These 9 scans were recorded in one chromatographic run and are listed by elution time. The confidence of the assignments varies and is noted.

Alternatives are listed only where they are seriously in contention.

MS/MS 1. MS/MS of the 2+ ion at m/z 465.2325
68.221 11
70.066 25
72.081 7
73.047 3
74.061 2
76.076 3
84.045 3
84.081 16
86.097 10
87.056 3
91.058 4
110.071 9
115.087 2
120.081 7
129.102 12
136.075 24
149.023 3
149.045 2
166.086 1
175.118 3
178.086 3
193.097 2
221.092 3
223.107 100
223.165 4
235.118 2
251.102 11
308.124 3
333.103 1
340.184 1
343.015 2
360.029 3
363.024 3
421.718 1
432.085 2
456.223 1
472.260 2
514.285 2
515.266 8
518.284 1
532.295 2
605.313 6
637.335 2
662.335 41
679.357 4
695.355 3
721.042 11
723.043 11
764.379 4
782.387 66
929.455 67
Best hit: SYGSGRRF (likely)
Fragment assignments: immonium F = 120.081 | immonium Y = 136.075 | y1 = 166.086 | a2 = 223.107 | b2 = 251.102 | b3 = 308.124 | y6++ = 340.184 | y7++ = 421.718 | precursor-H2O++ = 456.223 | y4-NH3 = 518.284 | y5-NH3 = 605.313 | y6-NH3 = 662.335 | y6 = 679.357 | b7 = 764.379 | precursor = 929.455

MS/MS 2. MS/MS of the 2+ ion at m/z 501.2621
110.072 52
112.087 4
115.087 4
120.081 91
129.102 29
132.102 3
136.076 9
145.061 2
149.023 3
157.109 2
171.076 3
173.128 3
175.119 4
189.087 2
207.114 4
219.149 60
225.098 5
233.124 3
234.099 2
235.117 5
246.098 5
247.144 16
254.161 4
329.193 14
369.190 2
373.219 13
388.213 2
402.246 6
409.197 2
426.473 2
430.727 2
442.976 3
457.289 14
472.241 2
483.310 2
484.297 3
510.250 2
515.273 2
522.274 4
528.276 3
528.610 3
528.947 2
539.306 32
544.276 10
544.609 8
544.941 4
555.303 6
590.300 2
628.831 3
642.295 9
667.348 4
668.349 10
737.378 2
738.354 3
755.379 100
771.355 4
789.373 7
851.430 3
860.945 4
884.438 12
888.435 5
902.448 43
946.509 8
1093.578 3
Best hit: VFSEHRNL (confident)
Formula: C44H68N14O13
Share of listed intensity explained: 64%
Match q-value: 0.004
Fragment assignments: immonium H = 110.072 | immonium R-NH3 = 112.087 | immonium F = 120.081 | y1 = 132.102 | a2 = 219.149 | b2 = 247.144 | y6-H2O++ = 369.190 | y3 = 402.246 | y4-NH3 = 522.274 | y4 = 539.306 | y5 = 668.349 | y6 = 755.379 | y7-H2O = 884.438 | y7 = 902.448

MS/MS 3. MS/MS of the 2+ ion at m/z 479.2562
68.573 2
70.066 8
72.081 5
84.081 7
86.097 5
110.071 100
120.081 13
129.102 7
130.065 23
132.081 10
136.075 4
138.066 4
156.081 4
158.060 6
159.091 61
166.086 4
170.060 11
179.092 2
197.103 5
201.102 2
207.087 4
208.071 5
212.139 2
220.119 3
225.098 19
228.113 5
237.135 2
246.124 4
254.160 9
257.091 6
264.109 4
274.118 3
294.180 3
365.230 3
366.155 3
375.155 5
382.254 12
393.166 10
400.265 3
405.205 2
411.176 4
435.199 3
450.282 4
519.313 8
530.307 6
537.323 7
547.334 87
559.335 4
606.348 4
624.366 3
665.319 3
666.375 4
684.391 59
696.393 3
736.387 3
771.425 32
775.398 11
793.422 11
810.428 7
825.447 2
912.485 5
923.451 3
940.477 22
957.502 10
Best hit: none found

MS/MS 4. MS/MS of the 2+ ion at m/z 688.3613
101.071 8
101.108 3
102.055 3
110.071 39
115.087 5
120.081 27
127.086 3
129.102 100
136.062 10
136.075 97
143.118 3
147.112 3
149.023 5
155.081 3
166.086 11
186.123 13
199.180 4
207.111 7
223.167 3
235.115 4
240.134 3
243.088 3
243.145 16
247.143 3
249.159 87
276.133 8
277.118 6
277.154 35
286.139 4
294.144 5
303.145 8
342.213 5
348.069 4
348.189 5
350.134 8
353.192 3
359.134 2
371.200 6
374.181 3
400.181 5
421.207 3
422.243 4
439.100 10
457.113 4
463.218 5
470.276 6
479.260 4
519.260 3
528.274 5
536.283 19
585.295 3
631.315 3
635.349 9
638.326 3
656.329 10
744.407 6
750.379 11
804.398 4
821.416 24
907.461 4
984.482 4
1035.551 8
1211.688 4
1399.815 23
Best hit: not identified

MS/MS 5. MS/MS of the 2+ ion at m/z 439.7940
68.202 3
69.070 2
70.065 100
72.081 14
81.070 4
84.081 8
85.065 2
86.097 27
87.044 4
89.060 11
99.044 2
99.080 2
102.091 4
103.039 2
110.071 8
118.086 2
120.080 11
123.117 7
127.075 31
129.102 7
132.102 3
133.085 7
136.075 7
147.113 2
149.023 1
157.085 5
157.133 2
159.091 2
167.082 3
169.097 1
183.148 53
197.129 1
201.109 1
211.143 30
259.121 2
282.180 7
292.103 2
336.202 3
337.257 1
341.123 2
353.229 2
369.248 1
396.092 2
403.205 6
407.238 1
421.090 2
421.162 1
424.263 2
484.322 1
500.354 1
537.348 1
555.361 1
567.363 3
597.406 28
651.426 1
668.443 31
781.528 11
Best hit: PLAPVRIL (probable)
Formula: C42H75N11O9
Share of listed intensity explained: 65%
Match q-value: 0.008
Fragment assignments: immonium P = 70.065 | immonium V = 72.081 | immonium L/I = 86.097 | y1 = 132.102 | internal-AP = 169.097 | a2 = 183.148 | internal-PV = 197.129 | b2 = 211.143 | b3 = 282.180 | internal-PVR = 353.229 | internal-APVR = 424.263 | y4 = 500.354 | y5 = 597.406 | y6 = 668.443 | y7 = 781.528

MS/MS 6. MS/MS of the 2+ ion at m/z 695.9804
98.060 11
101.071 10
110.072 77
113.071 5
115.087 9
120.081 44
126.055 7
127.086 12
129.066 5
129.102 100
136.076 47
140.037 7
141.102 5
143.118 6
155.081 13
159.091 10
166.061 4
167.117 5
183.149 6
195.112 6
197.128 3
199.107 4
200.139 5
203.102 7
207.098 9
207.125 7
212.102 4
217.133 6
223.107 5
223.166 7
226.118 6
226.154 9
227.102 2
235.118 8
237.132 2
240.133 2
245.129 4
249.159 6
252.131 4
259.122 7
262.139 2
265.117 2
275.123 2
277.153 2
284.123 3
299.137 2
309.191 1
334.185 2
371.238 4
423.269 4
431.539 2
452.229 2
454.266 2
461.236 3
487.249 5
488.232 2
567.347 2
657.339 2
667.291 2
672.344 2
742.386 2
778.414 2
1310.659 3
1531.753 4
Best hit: none found

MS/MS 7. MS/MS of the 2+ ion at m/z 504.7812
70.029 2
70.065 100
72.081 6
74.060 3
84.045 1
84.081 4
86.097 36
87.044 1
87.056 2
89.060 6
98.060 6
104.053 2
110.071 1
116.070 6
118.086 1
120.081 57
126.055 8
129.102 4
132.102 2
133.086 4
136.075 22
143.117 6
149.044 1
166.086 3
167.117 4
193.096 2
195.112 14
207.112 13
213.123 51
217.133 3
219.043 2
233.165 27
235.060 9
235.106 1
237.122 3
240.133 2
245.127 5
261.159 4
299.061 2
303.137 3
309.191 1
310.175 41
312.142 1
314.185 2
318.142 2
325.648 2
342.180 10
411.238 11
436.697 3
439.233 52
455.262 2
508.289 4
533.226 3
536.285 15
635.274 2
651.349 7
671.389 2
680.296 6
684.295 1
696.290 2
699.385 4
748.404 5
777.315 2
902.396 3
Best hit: FLPPPFPPP (probable)
Formula: C54H73N9O10
Share of listed intensity explained: 73%
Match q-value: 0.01
Fragment assignments: immonium P = 70.065 | immonium L/I = 86.097 | y1-H2O = 98.060 | y1 = 116.070 | immonium F = 120.081 | y2-H2O = 195.112 | y2 = 213.123 | internal-PF-CO = 217.133 | a2 = 233.165 | internal-PF = 245.127 | b2 = 261.159 | y3 = 310.175 | internal-PPF = 342.180 | y4-H2O = 439.233 | b4 = 455.262 | internal-PPPFP = 536.285 | y6 = 651.349 | a6 = 671.389 | b6 = 699.385 | y7 = 748.404

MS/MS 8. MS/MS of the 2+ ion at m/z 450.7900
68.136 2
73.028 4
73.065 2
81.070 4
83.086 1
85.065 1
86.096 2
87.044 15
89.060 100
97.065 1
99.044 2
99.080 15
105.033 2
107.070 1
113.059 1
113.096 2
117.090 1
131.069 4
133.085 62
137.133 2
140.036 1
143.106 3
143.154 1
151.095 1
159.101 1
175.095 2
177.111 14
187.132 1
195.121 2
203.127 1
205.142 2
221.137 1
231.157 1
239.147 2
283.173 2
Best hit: not identified

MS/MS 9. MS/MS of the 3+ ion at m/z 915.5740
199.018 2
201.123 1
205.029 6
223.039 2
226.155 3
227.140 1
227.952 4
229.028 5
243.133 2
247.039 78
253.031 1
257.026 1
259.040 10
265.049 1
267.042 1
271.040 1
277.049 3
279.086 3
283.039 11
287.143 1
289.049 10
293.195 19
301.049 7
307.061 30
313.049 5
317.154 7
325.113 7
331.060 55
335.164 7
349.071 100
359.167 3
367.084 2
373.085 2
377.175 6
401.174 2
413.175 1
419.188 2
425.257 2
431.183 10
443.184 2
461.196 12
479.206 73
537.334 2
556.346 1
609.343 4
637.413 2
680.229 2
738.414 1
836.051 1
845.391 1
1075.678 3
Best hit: no confident match

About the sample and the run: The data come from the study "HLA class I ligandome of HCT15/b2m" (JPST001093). Species of origin: Homo sapiens. Immunopeptidomics study profiling the HLA class I ligandome (peptides presented by HLA class I) of the colorectal cancer cell line HCT15 carrying beta-2-microglobulin (HCT15/b2m). HLA class I complexes were immunoprecipitated with the W6/32 antibody and the eluted peptides analysed by LC-MS/MS; a single run is deposited. These peptides were analyzed without prior protease digestion. Run on Q Exactive.